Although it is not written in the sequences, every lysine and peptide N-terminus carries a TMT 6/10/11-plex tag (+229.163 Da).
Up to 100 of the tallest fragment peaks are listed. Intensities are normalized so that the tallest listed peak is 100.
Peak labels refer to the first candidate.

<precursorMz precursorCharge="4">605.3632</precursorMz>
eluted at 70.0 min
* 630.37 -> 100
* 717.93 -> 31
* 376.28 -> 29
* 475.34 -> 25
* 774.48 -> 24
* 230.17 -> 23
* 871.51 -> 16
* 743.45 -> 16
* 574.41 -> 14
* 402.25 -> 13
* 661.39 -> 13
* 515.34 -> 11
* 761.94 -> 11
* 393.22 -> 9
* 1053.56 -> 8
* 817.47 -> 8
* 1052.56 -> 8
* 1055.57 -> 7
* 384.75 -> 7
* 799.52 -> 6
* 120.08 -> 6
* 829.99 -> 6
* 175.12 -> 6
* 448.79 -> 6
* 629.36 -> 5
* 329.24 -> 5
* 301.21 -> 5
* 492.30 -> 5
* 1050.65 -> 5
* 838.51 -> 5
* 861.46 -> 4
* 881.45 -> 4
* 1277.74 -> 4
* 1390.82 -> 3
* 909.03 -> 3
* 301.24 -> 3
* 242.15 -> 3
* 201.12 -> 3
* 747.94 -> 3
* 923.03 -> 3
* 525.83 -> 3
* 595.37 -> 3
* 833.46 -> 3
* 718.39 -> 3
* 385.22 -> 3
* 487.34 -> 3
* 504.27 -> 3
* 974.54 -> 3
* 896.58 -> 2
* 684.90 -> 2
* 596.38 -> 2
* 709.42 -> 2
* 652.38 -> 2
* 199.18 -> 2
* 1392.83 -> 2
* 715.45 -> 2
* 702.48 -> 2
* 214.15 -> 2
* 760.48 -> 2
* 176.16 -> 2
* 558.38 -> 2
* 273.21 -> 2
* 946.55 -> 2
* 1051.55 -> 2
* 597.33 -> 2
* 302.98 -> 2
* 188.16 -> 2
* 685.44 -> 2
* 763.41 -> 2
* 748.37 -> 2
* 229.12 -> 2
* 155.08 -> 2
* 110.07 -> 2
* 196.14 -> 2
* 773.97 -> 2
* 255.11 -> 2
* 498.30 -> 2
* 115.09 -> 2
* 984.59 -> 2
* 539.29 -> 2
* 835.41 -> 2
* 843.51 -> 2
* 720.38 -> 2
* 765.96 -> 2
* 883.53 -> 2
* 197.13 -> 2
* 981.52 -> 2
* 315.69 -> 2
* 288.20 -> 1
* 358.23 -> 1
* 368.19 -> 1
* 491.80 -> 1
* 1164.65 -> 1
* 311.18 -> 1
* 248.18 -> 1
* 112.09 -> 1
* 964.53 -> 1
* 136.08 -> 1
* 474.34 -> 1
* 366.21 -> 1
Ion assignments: y(1) (376.28), y(2) (475.34), y(3) (574.41), y(4) (702.48), y(5) (799.52), y(6) (896.58), y(6)++ (448.79), y(8) (1050.65), y(8)++ (525.83), y(10)++ (661.39), y(11)++ (717.93), y(12)++ (774.48), y(13)++ (838.51), b(1) (301.21), b(2) (402.25), b(3) (515.34), b(4) (630.37), b(5) (743.45), b(6) (871.51), b(7) (984.59), b(10)++ (684.90), b(12)++ (761.94), b(15)++ (923.03), y(4)-NH3 (685.44), y(9)-NH3++ (595.37), y(11)-NH3++ (709.42), y(12)-NH3++ (765.96), y(13)-NH3++ (829.99), a(1) (273.21), a(3) (487.34), a(5) (715.45), a(6) (843.51), internal-PG (155.08), internal-ID-CO (201.12), internal-IQ-CO (214.15), internal-ID (229.12), internal-IQ (242.15), internal-RPG (311.18), internal-IDR (385.22), internal-IIDR (498.30), immonium R-NH3 (112.09), whole tag (230.17)
Suggested sequence: ATIDIQIIDRPGPPQVVK [very high]
Mods: only the fixed ones; Chemical formula: C104[13C]8H190N26[15N]2O30; Monoisotopic mass: 2417.4412 Da; Error: -7.2 ppm; Matched intensity: 70%; Backbone bonds with an ion: 15 of 17; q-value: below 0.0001; Protein match: Myosin-binding protein C, slow-type (MYBPC1, A0A3Q2L3W6); Residues: 941-958; Taxon: Equus caballus; Neutral mass: 2417.424 Da; Order not fixed by the main ion series: D9-R10, P11-G12

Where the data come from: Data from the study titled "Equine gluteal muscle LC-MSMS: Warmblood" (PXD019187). Sample source (organism): Equus caballus. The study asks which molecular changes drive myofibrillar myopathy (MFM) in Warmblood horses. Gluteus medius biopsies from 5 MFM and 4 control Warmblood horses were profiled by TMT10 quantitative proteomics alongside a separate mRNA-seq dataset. Recorded for this sample: strain: Warmblood; material: gluteus medius muscle; mixed groups: myofibrillar myopathy and control horses in one TMT10 set; extract: RIPA buffer protein extract, tryptic peptides. Digest: trypsin. Instrument for these spectra: Q Exactive HF.